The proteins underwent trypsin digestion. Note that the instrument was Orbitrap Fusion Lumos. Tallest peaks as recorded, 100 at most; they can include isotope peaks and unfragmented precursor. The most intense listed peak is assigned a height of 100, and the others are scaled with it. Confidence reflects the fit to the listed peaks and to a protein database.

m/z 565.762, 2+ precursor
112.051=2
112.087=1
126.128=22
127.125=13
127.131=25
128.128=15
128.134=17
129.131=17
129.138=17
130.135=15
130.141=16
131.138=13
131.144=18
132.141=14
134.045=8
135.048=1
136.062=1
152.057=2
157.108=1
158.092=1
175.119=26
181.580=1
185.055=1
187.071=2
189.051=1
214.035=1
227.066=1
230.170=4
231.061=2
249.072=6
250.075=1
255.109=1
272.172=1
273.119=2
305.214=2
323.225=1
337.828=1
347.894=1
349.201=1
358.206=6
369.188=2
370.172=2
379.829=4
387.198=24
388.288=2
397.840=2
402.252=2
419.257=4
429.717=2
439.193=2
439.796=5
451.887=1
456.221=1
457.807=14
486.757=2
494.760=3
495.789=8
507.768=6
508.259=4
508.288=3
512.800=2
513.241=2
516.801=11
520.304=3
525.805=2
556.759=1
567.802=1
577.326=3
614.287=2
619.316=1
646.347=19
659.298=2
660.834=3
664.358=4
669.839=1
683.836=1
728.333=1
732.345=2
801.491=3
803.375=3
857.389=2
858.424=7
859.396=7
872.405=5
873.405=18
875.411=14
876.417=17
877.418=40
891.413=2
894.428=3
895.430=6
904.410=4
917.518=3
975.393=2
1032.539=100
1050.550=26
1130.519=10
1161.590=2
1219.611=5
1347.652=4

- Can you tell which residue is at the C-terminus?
  Residue: arginine (R).

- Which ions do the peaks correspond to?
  {"112.09": "Imm-R-NH3", "126.13": "reporter", "127.13": "reporter", "127.13": "reporter", "128.13": "reporter", "128.13": "reporter", "129.13": "reporter", "129.14": "reporter", "130.14": "reporter", "130.14": "reporter", "131.14": "reporter", "131.14": "reporter", "132.14": "reporter", "157.11": "y1-H2O", "158.09": "y1-NH3", "175.12": "y1", "273.12": "y2-NH3", "305.21": "whole tag", "369.19": "y3-H2O", "370.17": "y3-NH3", "387.20": "y3", "419.26": "b1", "456.22": "y4-H3PO4", "513.24": "y5-H3PO4", "520.30": "b2", "556.76": "p-H2O²⁺", "577.33": "b3", "614.29": "y6-H3PO4", "646.35": "b4-H3PO4", "858.42": "b6-H3PO4", "1130.52": "p"}

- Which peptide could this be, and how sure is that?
  #1 [TMTpro]-NTGS[Phospho]PDR, 99%

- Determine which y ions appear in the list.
  y1 and y3.

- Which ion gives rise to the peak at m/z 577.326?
  The peak at m/z 577.326 is assigned to b3, which represents the first 3 residues (NTG), charge 1+.

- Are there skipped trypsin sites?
  None present.